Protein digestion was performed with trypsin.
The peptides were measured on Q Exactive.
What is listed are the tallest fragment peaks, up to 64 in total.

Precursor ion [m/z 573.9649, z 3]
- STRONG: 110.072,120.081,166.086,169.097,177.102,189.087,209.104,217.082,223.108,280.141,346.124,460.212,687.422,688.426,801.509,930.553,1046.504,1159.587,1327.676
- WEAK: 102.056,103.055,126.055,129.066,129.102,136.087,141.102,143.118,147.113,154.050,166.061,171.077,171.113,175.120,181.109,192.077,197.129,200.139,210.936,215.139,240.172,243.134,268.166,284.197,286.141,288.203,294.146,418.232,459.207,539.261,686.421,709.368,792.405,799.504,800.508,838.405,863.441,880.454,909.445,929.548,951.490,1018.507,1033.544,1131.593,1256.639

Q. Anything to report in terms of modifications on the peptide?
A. No modification to report.

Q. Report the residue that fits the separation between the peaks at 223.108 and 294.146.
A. Spacing 71.038 -> alanine (A), residue mass 71.037.

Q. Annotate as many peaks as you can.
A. 166.09 y1 +F; 223.11 y2 +G; 294.15 y3 +A; 209.10 b2 +AH; 280.14 b3 +A; 539.26 b6 +STA; 709.37 b8 +GI; 909.45 b10 +AE; 1046.50 b11 +H; 1159.59 b12 +L; 1256.64 b13 +P; 1327.68 b14 +A; 181.11 a2; 1018.51 a11; 1131.59 a12; 129.07 int(AG); 141.10 int(PA-CO); 143.12 int(GI-CO); 169.10 int(PA); 171.08 int(ST-H2O); 171.11 int(GI); 189.09 int(ST); 268.17 int(PAV); 102.06 immonium E; 110.07 immonium H; 120.08 immonium F

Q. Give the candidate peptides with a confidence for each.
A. AHASTAGIAEHLPAVAGF (confident)

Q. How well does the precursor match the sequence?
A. With a calculated m/z of 573.9653, the error comes to -0.7 ppm.

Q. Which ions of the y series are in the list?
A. y1, y2 and y3.

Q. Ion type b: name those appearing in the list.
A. b2, b3, b6, b8, b10, b11, b12, b13 and b14.